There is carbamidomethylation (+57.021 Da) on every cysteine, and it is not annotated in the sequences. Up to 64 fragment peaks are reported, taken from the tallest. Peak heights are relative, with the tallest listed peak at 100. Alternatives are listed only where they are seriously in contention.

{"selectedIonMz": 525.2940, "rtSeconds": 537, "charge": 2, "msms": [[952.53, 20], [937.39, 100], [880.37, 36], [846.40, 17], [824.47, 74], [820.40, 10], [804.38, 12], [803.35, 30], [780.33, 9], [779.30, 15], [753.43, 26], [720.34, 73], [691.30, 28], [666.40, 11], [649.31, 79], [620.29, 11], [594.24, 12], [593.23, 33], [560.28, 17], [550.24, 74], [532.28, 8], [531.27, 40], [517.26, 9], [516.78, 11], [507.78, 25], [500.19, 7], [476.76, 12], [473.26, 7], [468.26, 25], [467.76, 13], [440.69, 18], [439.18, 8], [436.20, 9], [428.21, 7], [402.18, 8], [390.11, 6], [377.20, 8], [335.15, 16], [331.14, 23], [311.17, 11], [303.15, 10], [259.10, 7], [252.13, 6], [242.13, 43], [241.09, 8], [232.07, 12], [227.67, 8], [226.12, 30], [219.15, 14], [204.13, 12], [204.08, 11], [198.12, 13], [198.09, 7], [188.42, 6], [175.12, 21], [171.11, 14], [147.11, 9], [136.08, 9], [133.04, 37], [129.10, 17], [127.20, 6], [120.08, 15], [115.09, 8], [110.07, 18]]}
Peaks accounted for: y(1) +R = 175.12; y(5) = 666.40; y(6) +S = 753.43; y(7) +A = 824.47; y(8) +Q = 952.53; y(8)++ = 476.76; b(2) +PQ = 226.12; b(6) = 649.31; y(8)-H2O++ = 467.76; y(8)-NH3++ = 468.26; a(2) = 198.12; parent-NH3++ = 516.78; immonium H = 110.07
Matches:
#1 PQASHQLLR (prob. 0.99)
Modifications: none
Formula: C45H76N16O13
Monoisotopic mass: 1048.5778 Da
Mass error: -4.1 ppm
Intensity explained: 27%
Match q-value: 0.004
Order not shown by the fragments: H5-Q6

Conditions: Organism(s): Homo sapiens. Recorded for this sample: material: colon biopsy tissue; clinical group: severe ulcerative colitis; treatment: none (no infliximab history). Digestion enzyme: trypsin. Precursors were fragmented using HCD; instrument: Orbitrap Exploris 480.